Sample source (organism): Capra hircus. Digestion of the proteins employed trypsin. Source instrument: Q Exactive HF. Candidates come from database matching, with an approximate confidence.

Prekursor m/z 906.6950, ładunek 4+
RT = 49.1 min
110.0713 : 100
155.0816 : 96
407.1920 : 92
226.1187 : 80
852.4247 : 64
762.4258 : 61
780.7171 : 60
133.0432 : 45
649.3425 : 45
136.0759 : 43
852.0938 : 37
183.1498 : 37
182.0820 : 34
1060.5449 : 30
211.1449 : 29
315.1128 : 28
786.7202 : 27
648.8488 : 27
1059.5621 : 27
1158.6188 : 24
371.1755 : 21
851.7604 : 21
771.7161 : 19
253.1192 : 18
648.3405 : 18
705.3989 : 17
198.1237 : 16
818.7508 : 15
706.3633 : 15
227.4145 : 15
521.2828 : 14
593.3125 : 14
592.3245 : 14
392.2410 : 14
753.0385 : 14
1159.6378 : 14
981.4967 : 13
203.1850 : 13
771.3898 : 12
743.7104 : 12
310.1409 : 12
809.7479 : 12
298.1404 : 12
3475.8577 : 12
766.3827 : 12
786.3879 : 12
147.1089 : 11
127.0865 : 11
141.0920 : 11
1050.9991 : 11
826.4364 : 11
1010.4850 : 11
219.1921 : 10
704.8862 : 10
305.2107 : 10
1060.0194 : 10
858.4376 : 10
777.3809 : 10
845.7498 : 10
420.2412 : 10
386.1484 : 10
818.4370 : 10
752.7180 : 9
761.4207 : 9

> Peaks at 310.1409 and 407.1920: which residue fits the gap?
Observed 97.0511, residue mass 97.0528, matched to proline (P).

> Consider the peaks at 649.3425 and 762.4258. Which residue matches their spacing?
Measured gap 113.0833 versus residue mass 113.0841: a match to leucine or isoleucine (L/I).

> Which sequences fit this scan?
(+304.21)-SEAGLPAEVHIQDHGDGTHTITYIPLC(+57.02)PGAY
Confidence: 99%
Close rivals: none found

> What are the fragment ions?
182.08 y1, 253.12 y2, 310.14 y3, 407.19 y4, 392.24 b1, 521.28 b2, 592.32 b3, 649.34 b4, 762.43 b5, 1059.56 b8, 1158.62 b9, 648.34 b10^2+, 704.89 b11^2+, 826.44 b13^2+, 1060.02 b18^2+, 752.72 b19^3+, 786.39 b20^3+, 1051.00 b18-H2O^2+, 226.12 internal-PGA, 298.14 internal-PAE, 315.11 internal-C(+57.02)PG, 371.18 internal-PLC(+57.02), 386.15 internal-C(+57.02)PGA, 110.07 imm H, 133.04 imm C(cam), 136.08 imm Y, 305.21 whole tag, 786.72 b20^3+ iso1

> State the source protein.
Filamin A (FLNA, A0A452E7C9), residues 1199 to 1229; it is shared, with other genes numbering 1.